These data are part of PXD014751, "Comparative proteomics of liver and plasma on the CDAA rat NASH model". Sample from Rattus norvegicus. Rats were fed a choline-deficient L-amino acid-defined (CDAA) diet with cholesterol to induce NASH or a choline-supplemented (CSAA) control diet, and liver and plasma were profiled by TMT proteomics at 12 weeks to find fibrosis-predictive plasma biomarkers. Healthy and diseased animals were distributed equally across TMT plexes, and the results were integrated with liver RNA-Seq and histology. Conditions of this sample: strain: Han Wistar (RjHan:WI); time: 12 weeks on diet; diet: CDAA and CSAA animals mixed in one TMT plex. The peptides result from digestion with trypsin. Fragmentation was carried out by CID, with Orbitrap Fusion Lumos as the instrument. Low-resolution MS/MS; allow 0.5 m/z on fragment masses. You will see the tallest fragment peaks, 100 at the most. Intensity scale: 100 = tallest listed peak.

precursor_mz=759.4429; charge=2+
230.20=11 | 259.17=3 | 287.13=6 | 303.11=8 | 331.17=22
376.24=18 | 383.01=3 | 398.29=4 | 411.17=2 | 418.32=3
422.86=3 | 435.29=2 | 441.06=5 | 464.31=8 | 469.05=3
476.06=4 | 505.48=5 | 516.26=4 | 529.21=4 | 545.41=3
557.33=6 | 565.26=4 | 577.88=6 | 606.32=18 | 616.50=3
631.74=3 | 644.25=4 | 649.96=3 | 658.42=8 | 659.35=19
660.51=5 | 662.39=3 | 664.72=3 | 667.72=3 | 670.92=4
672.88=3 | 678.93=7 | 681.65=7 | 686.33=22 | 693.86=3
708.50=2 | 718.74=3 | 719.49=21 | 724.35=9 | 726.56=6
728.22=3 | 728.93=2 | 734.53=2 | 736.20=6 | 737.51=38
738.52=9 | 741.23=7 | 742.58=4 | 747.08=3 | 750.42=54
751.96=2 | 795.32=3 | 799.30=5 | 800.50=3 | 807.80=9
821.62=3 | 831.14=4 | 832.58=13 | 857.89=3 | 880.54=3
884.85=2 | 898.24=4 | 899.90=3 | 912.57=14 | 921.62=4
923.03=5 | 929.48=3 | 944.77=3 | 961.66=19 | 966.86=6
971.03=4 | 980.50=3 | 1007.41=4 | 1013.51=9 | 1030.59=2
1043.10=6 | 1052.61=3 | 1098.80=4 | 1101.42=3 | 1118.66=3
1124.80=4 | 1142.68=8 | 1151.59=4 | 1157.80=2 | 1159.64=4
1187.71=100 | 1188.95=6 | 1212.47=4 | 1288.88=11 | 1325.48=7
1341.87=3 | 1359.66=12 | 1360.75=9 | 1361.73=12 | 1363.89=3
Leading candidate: [TMT6plex]-TPEEILTEK[TMT6plex] (0.99)
Modifications: a TMT 6/10/11-plex tag on the N-terminus and a TMT 6/10/11-plex tag on K9
Elemental formula: C62[13C]8H118N12[15N]2O22
Precursor mass error: -2.7 ppm
Intensity explained: 44%
Bond coverage: 7 of 8
Interpreted peaks:
331.17 b1
376.24 y1
505.48 y2
557.33 b3
606.32 y3
658.42 a4
686.33 b4
719.49 y4
750.42 p-H2O^2
832.58 y5
912.57 b6
961.66 y6
1013.51 b7
1142.68 b8
1187.71 y8